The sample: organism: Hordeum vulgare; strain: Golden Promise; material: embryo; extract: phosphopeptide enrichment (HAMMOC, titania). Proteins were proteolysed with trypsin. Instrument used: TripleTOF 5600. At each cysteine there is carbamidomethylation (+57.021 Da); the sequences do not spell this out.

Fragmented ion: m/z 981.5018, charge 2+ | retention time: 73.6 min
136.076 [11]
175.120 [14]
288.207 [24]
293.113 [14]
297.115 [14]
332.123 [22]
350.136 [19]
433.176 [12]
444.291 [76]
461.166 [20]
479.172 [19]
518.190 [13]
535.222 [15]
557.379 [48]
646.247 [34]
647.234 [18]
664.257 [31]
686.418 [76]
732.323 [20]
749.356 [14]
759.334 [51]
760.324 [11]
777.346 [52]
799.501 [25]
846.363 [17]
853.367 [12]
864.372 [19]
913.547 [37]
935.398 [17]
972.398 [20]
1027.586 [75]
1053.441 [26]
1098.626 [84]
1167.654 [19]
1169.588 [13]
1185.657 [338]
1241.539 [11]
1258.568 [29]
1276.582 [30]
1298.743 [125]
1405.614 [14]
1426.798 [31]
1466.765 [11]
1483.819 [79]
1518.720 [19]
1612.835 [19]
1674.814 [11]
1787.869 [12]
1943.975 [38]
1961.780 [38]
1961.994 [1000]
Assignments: y1 = 175.120, y2 = 288.207, y4 = 444.291, y5 = 557.379, y6 = 686.418, y7 = 799.501, y8 = 913.547, y9 = 1027.586, y10 = 1098.626, y11 = 1185.657, y12 = 1298.743, y13 = 1426.798, y14 = 1483.819, b3 = 350.136, b4 = 479.172, b6 = 664.257, b7 = 777.346, b8 = 864.372, b9 = 935.398, b12 = 1276.582, b13 = 1405.614, b14 = 1518.720, b16 = 1674.814, b17 = 1787.869, y11-H2O = 1167.654, b3-H2O = 332.123, b4-H2O = 461.166, b5-H2O = 518.190, b6-H2O = 646.247, b6-NH3 = 647.234, b7-H2O = 759.334, b7-NH3 = 760.324, b8-H2O = 846.363, b12-H2O = 1258.568, precursor = 1961.994, internal YE = 293.113, imm(Y) = 136.076
Top hit: EGYEGQISANNIEIGVIR (firm, 99%)
Monoisotopic mass: 1960.9854 Da
Precursor mass error: +1.8 ppm
Precursor neutral mass: 1960.989 Da